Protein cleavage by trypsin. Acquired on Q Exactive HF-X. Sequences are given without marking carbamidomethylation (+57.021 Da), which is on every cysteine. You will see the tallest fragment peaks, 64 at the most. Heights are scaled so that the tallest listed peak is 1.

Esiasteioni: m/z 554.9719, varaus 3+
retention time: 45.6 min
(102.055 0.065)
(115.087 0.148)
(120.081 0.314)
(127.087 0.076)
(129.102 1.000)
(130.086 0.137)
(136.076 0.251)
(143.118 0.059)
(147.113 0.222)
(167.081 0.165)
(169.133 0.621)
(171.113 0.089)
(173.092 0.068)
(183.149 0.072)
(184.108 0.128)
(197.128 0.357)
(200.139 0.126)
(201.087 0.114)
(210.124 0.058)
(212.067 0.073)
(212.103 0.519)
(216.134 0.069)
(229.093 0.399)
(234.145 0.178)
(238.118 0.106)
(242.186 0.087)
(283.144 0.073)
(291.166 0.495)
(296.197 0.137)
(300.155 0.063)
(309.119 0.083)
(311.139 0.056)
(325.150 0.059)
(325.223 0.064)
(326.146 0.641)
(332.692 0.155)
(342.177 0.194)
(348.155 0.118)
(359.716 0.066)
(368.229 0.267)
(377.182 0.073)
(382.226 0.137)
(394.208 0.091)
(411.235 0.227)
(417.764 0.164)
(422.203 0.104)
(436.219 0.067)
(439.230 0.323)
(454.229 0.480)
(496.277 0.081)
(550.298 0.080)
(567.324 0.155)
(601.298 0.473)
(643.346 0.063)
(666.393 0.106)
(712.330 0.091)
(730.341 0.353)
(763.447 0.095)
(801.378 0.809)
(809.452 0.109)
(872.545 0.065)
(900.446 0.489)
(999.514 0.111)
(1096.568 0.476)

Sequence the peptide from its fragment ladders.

The 3+ precursor ion, m/z 554.9719, has neutral mass 1661.894 Da.

y series, read from the C-terminus, starting from water plus a proton (19.018):
y1 147.113: +128.095 = K
y2 234.145: +87.032 = S
y3 291.166: +57.021 = G
y4 454.229: +163.063 = Y
y5 601.298: +147.069 = F
y6 730.341: +129.043 = E
y7 801.378: +71.037 = A
y8 900.446: +99.068 = V
y9 999.514: +99.068 = V
y10 1096.568: +97.054 = P
What is left from the last y ion to MH+: 566.33 = a gap, left open

b series, read from the N-terminus, starting from a proton (1.007):
b2 212.103: +211.096 = a mass that would fit N + P
b3 326.146: +114.043 = N
b4 439.230: +113.084 = L/I
b5 567.324: +128.094 = K
b7 763.447: +196.123 = a mass that would fit P + V

Result: <211.096>NLKPVVAEFYGSK, incomplete where a mass is shown. Read L as L or I.

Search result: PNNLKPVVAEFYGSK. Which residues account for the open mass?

PN accounts for the 211.096 gap (calc. 211.096).
Total: 1661.878 Da calculated, 1661.894 Da from the precursor.

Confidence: strong
Fragment assignments: 102.055 (immonium E), 120.081 (immonium F), 129.102 (y1-H2O), 130.086 (y1-NH3), 136.076 (immonium Y), 143.118 (internal VA-CO), 147.113 (y1), 169.133 (internal PV-CO), 171.113 (internal VA), 173.092 (internal AE-CO), 184.108 (a2), 197.128 (internal PV), 201.087 (internal AE), 212.103 (b2), 216.134 (y2-H2O), 229.093 (internal NN), 234.145 (y2), 242.186 (internal LK), 283.144 (internal FY-CO), 291.166 (y3), 296.197 (internal PVV), 300.155 (internal VAE), 309.119 (b3-NH3), 311.139 (internal FY), 325.223 (internal KPV), 326.146 (b3), 332.692 (b6++), 342.177 (internal NNL), 348.155 (internal AEF), 382.226 (b7++), 411.235 (a4), 422.203 (b4-NH3), 436.219 (y4-H2O), 439.230 (b4), 454.229 (y4), 496.277 (internal PVVAE), 550.298 (b5-NH3), 567.324 (b5), 601.298 (y5), 643.346 (internal PVVAEF), 712.330 (y6-H2O), 730.341 (y6), 763.447 (b7), 801.378 (y7), 900.446 (y8), 999.514 (y9), 1096.568 (y10)